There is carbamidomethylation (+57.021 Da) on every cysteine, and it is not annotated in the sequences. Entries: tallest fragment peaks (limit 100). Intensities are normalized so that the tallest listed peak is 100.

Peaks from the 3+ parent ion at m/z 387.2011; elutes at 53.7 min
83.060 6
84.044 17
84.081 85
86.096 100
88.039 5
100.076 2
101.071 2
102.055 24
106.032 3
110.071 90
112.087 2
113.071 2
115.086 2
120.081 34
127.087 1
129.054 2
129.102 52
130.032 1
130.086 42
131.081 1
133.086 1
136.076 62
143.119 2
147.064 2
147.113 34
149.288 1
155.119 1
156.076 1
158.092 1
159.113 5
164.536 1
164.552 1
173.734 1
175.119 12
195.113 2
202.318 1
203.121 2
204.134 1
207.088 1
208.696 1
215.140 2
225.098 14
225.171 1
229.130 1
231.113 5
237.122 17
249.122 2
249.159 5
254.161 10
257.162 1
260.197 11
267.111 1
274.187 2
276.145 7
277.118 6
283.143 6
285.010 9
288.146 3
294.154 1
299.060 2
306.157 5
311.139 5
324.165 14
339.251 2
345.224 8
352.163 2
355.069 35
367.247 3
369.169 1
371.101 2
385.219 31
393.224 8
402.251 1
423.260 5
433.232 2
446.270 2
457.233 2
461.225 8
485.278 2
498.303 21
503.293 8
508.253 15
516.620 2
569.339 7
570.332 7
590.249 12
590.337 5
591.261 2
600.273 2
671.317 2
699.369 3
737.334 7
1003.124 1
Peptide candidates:
#1 HSVHEFYIK | 0.99
Mods: none | Theoretical neutral mass: 1158.5822 Da | Bond coverage: 7 of 8 | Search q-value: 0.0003 | Protein match: DNA polymerase III subunit alpha (dnaE, P56157) | Residues: 248-256 | Neutral mass: 1158.581 Da | Residues the ladder does not order: H1-S2
Fragment annotation:
| m/z | ion |
|---|---|
| 84.044 | imm. E-H2O |
| 84.081 | imm. K-NH3 |
| 86.096 | imm. L/I |
| 102.055 | imm. E |
| 110.071 | imm. H |
| 120.081 | imm. F |
| 129.102 | y1-H2O |
| 130.086 | y1-NH3 |
| 136.076 | imm. Y |
| 147.113 | y1 |
| 207.088 | b2-H2O |
| 225.098 | b2 |
| 231.113 | b4++ |
| 249.122 | int. EF-CO |
| 260.197 | y2 |
| 277.118 | int. EF |
| 283.143 | int. FY-CO |
| 306.157 | b3-H2O |
| 311.139 | int. FY |
| 324.165 | b3 |
| 369.169 | b6++ |
| 423.260 | y3 |
| 433.232 | a4 |
| 461.225 | b4 |
| 570.332 | y4 |
| 699.369 | y5 |
| 737.334 | b6 |
Looks chimeric with: RLDIASGTAVR (3+), giving y1 175.119, y2 274.187, y3 345.224, b3 385.219, y4 446.270, b4 498.303, y5 503.293, b5 569.339

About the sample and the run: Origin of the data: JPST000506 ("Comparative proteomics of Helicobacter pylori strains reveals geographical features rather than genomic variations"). Sample conditions: organism: Helicobacter pylori. The sample was digested using trypsin.